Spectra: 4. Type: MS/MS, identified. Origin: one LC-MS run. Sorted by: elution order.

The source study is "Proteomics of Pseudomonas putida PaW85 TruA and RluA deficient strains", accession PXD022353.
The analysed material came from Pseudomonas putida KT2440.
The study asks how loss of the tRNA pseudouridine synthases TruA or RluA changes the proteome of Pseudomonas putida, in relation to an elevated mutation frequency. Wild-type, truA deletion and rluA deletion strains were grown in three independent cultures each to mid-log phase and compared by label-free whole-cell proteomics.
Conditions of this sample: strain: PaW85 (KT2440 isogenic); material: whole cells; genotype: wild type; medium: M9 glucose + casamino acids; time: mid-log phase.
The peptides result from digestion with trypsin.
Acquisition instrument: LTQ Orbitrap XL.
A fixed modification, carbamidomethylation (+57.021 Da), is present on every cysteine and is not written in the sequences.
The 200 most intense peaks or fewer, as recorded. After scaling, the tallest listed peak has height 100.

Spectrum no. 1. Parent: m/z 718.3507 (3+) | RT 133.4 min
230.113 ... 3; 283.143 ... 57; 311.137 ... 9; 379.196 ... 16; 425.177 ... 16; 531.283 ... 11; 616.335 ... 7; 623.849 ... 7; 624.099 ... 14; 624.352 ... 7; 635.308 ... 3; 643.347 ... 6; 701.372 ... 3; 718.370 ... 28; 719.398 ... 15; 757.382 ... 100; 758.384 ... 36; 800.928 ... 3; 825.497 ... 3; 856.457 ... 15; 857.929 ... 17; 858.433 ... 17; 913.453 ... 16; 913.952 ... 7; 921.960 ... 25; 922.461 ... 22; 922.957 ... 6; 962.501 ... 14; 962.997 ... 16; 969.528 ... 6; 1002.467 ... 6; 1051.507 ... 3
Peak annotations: 531.283 -> y_5, 757.382 -> y_7, 379.196 -> y_7++, 856.457 -> y_8, 969.528 -> y_9, 857.929 -> y_17++, 921.960 -> y_18++, 311.137 -> b_2, 913.453 -> y_18-NH3++, 283.143 -> a_2, 758.384 -> y_7 isotope, 858.433 -> y_17++ isotope, 913.952 -> y_18-NH3++ isotope, 922.461 -> y_18++ isotope, 922.957 -> y_18++ 2nd isotope
Best hit: YFQDSSAGAEKLVPEGIEGR
Probability: 90%
Precursor mass error: -6.2 ppm
Cleavages seen: 6 of 19
Order not fixed by the main ion series: Y1-F2, D4-K11, P14-E15, G16-R20

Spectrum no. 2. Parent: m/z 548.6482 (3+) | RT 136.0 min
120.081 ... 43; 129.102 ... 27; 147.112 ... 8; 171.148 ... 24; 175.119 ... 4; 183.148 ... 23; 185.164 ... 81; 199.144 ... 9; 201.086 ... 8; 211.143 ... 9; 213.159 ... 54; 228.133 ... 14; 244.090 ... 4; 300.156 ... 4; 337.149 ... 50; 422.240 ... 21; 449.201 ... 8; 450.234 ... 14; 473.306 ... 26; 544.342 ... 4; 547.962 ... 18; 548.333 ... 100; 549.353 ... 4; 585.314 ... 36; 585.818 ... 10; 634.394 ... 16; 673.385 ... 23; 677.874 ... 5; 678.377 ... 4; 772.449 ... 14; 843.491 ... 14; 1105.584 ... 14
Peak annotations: 147.112 -> y_1, 473.306 -> y_4, 544.342 -> y_5, 673.385 -> y_6, 772.449 -> y_7, 843.491 -> y_8, 1105.584 -> y_10, 213.159 -> b_2, 129.102 -> y_1-H2O, 185.164 -> a_2, 171.148 -> internal VV-CO, 199.144 -> internal VV, 201.086 -> internal EA, 228.133 -> internal VQ, 244.090 -> internal QD, 300.156 -> internal AVE, 120.081 -> immonium F
Best hit: LVVVQDFAVEAPKTK
Probability: 99%
Precursor mass error: -4.0 ppm
Cleavages seen: 8 of 14
Order not fixed by the main ion series: L1-V2, V3-Q5, D6-F7, P12-T14

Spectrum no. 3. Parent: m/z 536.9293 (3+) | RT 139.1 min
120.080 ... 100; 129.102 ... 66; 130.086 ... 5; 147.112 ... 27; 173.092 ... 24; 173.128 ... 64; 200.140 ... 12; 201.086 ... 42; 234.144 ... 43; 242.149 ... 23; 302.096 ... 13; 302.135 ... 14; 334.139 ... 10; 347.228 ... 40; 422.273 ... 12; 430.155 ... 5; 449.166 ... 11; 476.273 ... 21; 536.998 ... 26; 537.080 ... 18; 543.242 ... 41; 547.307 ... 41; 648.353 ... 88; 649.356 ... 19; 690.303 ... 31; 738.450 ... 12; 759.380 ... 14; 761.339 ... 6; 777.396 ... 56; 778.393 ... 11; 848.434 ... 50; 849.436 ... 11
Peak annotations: 147.112 -> y_1, 234.144 -> y_2, 347.228 -> y_3, 476.273 -> y_4, 547.307 -> y_5, 648.353 -> y_6, 777.396 -> y_7, 848.434 -> y_8, 242.149 -> b_2, 543.242 -> b_5, 690.303 -> b_6, 761.339 -> b_7, 129.102 -> y_1-H2O, 130.086 -> y_1-NH3, 759.380 -> y_7-H2O, 173.092 -> internal TA, 201.086 -> internal AE, 302.096 -> internal DAD, 302.135 -> internal AET, 334.139 -> internal ADF, 430.155 -> internal QDAD, 449.166 -> internal DADF, 120.080 -> immonium F, 649.356 -> y_6 isotope, 778.393 -> y_7 isotope, 849.436 -> y_8 isotope
Best hit: IQDADFAAETAELSK
Probability: 99%
Precursor mass error: -1.1 ppm
Cleavages seen: 11 of 14
Order not fixed by the main ion series: I1-Q2, D3-D5

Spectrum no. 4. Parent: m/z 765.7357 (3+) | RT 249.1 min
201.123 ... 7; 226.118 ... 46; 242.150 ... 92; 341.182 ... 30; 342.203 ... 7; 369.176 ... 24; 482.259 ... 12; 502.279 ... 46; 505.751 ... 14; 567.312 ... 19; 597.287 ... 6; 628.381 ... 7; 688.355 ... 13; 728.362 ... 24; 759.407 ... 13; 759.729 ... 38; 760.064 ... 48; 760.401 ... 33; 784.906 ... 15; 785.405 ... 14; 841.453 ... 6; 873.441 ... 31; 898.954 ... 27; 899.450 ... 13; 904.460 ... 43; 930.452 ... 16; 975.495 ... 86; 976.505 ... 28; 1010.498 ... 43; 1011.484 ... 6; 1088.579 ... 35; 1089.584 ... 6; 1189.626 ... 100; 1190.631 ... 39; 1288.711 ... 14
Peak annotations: 502.279 -> y_4, 688.355 -> y_5, 759.407 -> y_6, 873.441 -> y_7, 1010.498 -> y_8, 505.751 -> y_8++, 728.362 -> y_13++, 784.906 -> y_14++, 841.453 -> y_15++, 898.954 -> y_16++, 369.176 -> b_4-NH3, 482.259 -> b_5-NH3, 597.287 -> b_6-NH3, 759.729 -> precursor-H2O+++, 342.203 -> internal LLD, 760.064 -> precursor-H2O+++ isotope, 760.401 -> precursor-H2O+++ 2nd isotope, 785.405 -> y_14++ isotope, 899.450 -> y_16++ isotope
Best hit: QGSLLDLLASTSVHNAWPMVR
Probability: 90%
Precursor mass error: +0.5 ppm
Cleavages seen: 9 of 20
Order not fixed by the main ion series: Q1-L5, A9-V13, P18-R21